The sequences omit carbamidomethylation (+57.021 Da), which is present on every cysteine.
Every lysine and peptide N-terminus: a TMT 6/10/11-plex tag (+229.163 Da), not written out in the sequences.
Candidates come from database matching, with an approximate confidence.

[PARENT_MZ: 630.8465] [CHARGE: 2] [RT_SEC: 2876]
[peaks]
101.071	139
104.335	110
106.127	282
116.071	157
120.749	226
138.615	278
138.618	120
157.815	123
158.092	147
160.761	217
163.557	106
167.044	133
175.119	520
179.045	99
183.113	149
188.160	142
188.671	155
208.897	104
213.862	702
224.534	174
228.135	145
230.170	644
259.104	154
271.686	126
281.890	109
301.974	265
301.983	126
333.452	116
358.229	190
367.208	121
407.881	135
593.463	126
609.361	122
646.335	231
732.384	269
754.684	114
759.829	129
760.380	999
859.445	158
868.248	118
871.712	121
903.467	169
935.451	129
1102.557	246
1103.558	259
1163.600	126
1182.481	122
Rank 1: QGSSGNVQVR
How sure: firm, 98%
Mods: only the fixed ones
Elemental formula: C48[13C]4H90N17[15N]O18
Monoisotopic mass: 1259.6785 Da
Backbone bonds with an ion: 5 of 9
Species: Drosophila melanogaster
Measured neutral mass: 1259.678 Da
Order taken from the database: G2-G5, Q8-V9
Explained peaks: [(101.071, "Imm-Q"), (158.092, "y1-NH3"), (175.119, "y1"), (230.170, "intact tag"), (259.104, "int. SGN"), (358.229, "b1"), (646.335, "b5"), (732.384, "a6"), (760.380, "b6"), (859.445, "b7"), (903.467, "y9")]

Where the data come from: The biological material was derived from Drosophila melanogaster. Experimental condition: material: whole embryos; time: 3-5 h after egg laying (post-MZT); extract: iPOND streptavidin pull-down of EdU-labelled nascent chromatin; multiplexed conditions: EdU pulse and thymidine chase replicates. Digestion enzyme: trypsin. Dissociation method: HCD.